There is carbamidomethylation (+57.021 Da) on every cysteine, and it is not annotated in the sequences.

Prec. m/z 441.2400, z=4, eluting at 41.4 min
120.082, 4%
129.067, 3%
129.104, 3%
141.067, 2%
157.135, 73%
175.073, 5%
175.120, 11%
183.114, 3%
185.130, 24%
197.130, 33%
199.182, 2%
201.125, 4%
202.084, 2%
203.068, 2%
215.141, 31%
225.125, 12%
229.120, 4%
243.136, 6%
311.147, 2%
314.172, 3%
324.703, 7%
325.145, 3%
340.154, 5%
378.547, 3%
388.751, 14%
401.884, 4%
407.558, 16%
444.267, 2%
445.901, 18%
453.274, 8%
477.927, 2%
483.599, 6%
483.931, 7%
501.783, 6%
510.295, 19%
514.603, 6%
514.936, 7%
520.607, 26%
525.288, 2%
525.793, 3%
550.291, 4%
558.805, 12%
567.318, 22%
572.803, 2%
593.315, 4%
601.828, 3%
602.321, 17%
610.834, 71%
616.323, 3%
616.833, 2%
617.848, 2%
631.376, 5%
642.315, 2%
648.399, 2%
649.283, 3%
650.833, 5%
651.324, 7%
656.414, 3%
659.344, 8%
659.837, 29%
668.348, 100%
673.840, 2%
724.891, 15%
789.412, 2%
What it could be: {"ALELDSNNEKGLFRR": "99%"}
Modified residues: none; Elemental formula: C75H124N24O25; Calculated monoisotopic mass: 1760.9169 Da; Precursor mass error: +7.9 ppm; Share of listed intensity explained: 80%; From protein: Peptidyl-prolyl cis-trans isomerase FKBP4 (FKBP4, Q02790); Organism: Homo sapiens; Measured neutral mass: 1760.931 Da; Order taken from the database: A1-L2, G11-R14
Interpreted peaks:
120.082, 4% immonium F
129.067, 3% ?
129.104, 3% ?
141.067, 2% ?
157.135, 73% a2
175.073, 5% int. DS-CO
175.120, 11% y1
183.114, 3% ?
185.130, 24% b2
197.130, 33% ?
199.182, 2% ?
201.125, 4% int. LD-CO
202.084, 2% int. SN
203.068, 2% int. DS
215.141, 31% int. LE-CO
225.125, 12% int. LE-H2O
229.120, 4% int. LD
243.136, 6% int. LE
311.147, 2% ?
314.172, 3% b3
324.703, 7% y5(2+)
325.145, 3% ?
340.154, 5% ?
378.547, 3% y9(3+)
388.751, 14% y6(2+)
401.884, 4% ?
407.558, 16% y10(3+)
444.267, 2% y7-H2O(2+)
445.901, 18% y11(3+)
453.274, 8% y7(2+)
477.927, 2% ?
483.599, 6% y12(3+)
483.931, 7% y12(3+) 13C
501.783, 6% y8-NH3(2+)
510.295, 19% y8(2+)
514.603, 6% ?
514.936, 7% ?
520.607, 26% ?
525.288, 2% ?
525.793, 3% ?
550.291, 4% ?
558.805, 12% y9-NH3(2+)
567.318, 22% y9(2+)
572.803, 2% ?
593.315, 4% ?
601.828, 3% y10-H2O(2+)
602.321, 17% y10-NH3(2+)
610.834, 71% y10(2+)
616.323, 3% ?
616.833, 2% ?
617.848, 2% ?
631.376, 5% y5-NH3
642.315, 2% ?
648.399, 2% y5
649.283, 3% ?
650.833, 5% ?
651.324, 7% ?
656.414, 3% ?
659.344, 8% y11-H2O(2+)
659.837, 29% y11-NH3(2+)
668.348, 100% y11(2+)
673.840, 2% ?
724.891, 15% y12(2+)
789.412, 2% y13(2+)

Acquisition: Sample from Homo sapiens. Digestion of the proteins employed trypsin. Fragmented by HCD.